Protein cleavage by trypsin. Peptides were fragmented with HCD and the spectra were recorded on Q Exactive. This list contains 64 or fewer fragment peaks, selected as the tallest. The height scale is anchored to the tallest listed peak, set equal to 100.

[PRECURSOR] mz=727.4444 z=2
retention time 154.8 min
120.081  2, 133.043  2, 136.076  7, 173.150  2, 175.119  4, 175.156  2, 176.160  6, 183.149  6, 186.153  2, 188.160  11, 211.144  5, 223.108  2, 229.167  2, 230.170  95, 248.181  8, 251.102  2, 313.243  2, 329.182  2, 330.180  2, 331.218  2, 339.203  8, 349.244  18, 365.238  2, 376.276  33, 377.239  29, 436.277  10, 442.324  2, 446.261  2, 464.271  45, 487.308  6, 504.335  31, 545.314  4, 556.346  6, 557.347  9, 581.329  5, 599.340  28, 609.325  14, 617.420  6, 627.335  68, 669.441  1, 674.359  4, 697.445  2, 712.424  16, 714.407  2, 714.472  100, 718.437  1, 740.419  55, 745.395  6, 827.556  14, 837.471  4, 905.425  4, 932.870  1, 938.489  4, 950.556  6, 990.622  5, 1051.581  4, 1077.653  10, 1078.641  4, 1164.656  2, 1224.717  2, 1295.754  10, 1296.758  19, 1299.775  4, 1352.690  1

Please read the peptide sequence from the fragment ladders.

Precursor m/z 727.4444 at 2+ works out to 1452.874 Da neutral mass.

Series: y; read from: C-terminus; start: water plus a proton (19.018):
y1 376.276: +357.258 = K(+229.16)
y2 504.335: +128.059 = Q
y3 617.420: +113.085 = L/I
y4 714.472: +97.052 = P
y5 827.556: +113.084 = L/I
y6 990.622: +163.066 = Y
y7 1077.653: +87.031 = S
Remainder from the last y ion to MH+: 376.23 = F with the terminal +229.16

b ions, from the N-terminus, starting at a proton (1.007):
b1 377.239: +376.232 = F with the terminal +229.16
b2 464.271: +87.032 = S
b3 627.335: +163.064 = Y
b4 740.419: +113.084 = L/I
b5 837.471: +97.052 = P
b6 950.556: +113.085 = L/I
MH+ - H2O - last b ion: 485.31 = a gap that could be K(+229.16) + Q

Sequence matched: [+229.1629]-FSYLPIQK[+229.1629] (theoretical mass 1452.875 Da). These steps cannot tell L from I.

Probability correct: 99%
Fragment ions: imm F = 120.08; imm Y = 136.08; int. LP-CO = 183.15; int. LP = 211.14; int. SY-CO = 223.11; whole tag = 230.17; int. SY = 251.10; int. PIQ = 339.20; a1 = 349.24; y1 = 376.28; b1 = 377.24; a2 = 436.28; b2-H2O = 446.26; b2 = 464.27; y2-NH3 = 487.31; y2 = 504.34; a3 = 599.34; b3-H2O = 609.33; y3 = 617.42; b3 = 627.34; y4-NH3 = 697.45; a4 = 712.42; y4 = 714.47; prec-H2O^2+ = 718.44; b4 = 740.42; y5 = 827.56; b5 = 837.47; b6 = 950.56; y6 = 990.62; y7 = 1077.65